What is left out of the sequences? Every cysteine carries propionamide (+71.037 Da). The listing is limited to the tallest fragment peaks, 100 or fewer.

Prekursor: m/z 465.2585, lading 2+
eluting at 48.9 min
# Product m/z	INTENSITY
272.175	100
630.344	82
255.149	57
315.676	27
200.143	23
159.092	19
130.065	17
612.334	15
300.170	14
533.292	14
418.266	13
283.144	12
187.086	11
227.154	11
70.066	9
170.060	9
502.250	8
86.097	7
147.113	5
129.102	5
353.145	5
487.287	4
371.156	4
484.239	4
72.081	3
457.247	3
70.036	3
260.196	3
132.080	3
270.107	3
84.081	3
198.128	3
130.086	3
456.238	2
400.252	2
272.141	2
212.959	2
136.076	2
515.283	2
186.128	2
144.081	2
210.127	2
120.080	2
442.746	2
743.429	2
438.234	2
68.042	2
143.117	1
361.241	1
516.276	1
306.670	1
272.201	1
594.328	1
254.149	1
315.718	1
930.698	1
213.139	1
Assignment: WLPN[+0.9840]GTLK
Match confidence: 0.99
PTMs: deamidation on N4; Elemental formula: C44H68N10O12; Error: +0.7 ppm; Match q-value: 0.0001; Precursor neutral mass: 928.502 Da
Fragment ions: 147.113: y1 | 260.196: y2 | 361.241: y3 | 418.266: y4 | 533.292: y5 | 630.344: y6 | 315.676: y6(2+) | 743.429: y7 | 300.170: b2 | 129.102: y1-18 | 130.086: y1-17 | 400.252: y4-18 | 515.283: y5-18 | 612.334: y6-18 | 306.670: y6-18(2+) | 272.175: a2 | 270.107: internal PN[+0.9840]G | 371.156: internal PN[+0.9840]GT | 484.239: internal PN[+0.9840]GTL | 70.066: imm(P) | 84.081: imm(K-17) | 86.097: imm(L/I) | 159.092: imm(W)

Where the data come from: Sample: Bos taurus. Proteins were digested with trypsin. Instrument of acquisition: Q Exactive HF.